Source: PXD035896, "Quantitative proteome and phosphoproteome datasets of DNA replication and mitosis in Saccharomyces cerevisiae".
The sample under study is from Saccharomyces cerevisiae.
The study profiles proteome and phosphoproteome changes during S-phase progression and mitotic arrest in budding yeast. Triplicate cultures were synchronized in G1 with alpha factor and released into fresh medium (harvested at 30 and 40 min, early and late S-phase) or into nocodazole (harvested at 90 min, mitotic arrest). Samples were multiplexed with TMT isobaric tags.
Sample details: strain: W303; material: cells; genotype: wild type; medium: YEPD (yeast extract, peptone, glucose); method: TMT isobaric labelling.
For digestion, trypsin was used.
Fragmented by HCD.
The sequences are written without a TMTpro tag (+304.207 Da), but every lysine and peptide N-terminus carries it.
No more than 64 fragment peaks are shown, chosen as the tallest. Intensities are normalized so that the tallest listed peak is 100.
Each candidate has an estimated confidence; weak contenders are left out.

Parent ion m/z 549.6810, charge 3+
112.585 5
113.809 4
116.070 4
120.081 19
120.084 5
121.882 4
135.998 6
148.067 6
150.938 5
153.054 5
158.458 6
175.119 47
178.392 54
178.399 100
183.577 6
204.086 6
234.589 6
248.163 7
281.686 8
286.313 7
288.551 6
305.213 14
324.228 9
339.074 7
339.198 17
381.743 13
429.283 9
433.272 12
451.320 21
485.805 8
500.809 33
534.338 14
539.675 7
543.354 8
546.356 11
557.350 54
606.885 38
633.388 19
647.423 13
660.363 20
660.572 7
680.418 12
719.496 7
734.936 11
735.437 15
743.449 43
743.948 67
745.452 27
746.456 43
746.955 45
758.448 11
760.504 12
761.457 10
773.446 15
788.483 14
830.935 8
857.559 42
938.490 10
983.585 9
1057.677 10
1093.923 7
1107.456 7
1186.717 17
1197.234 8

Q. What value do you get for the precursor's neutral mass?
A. 1646.021 Da, from (m/z − 1.00728) × 3.

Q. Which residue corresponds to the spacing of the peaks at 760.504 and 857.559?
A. The gap amounts to 97.055; the matching residue is proline (P) at residue mass 97.053.

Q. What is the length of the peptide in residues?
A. Number of residues: 11.

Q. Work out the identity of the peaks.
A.
* 175.119 = y1
* 534.338 = y4
* 647.423 = y5
* 760.504 = y6
* 857.559 = y7
* 429.283 = y7++
* 1057.677 = y9
* 1186.717 = y10
* 339.198 = b3++
* 500.809 = b6++
* 557.350 = b7++
* 606.885 = b8++
* 680.418 = b9++
* 660.363 = b3-NH3
* 773.446 = b4-NH3
* 983.585 = b6-NH3
* 324.228 = int. LPL
* 120.081 = immonium F
* 305.213 = whole tag

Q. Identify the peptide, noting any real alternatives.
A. RESLPLIVFLR - almost certain